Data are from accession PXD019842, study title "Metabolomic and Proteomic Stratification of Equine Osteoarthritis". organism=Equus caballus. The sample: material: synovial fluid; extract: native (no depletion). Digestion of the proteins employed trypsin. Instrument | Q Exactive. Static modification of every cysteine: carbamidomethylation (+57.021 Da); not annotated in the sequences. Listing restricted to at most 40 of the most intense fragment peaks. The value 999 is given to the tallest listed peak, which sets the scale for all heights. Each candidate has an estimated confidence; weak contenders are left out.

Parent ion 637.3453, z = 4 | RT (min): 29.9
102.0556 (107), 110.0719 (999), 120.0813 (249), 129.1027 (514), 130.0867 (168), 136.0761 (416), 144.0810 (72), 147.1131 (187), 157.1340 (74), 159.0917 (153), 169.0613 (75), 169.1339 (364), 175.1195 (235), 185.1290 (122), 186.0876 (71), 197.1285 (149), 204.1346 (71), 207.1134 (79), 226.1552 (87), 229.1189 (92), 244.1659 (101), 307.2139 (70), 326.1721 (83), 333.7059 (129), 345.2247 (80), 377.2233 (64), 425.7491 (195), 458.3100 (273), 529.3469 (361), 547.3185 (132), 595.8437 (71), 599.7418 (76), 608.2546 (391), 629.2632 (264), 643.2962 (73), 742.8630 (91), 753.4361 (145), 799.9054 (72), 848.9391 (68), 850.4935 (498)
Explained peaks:
- 102.0556: imm E
- 110.0719: imm H
- 136.0761: imm Y
- 157.1340: LA-CO internal
- 169.1339: PV-CO internal
- 175.1195: y1
- 185.1290: LA internal
- 197.1285: PV internal
- 226.1552: b2
- 229.1189: VE internal
- 307.2139: b3-H2O
- 326.1721: PVE internal
- 333.7059: y6²⁺
- 345.2247: y3
- 377.2233: y7²⁺
- 425.7491: y8²⁺
- 458.3100: y4
- 529.3469: y5
- 742.8630: b12²⁺
- 753.4361: y7
- 848.9391: b14²⁺
- 850.4935: y8
Assignment: KPVEEYKECHLALVPSHAIVAR
Assignment confidence: 90%
Competing matches: none close
Theoretical neutral mass: 2545.3475 Da
Intensity explained: 63%
Protein: Transferrin (TF, F6PKE1)
Residues: 208-229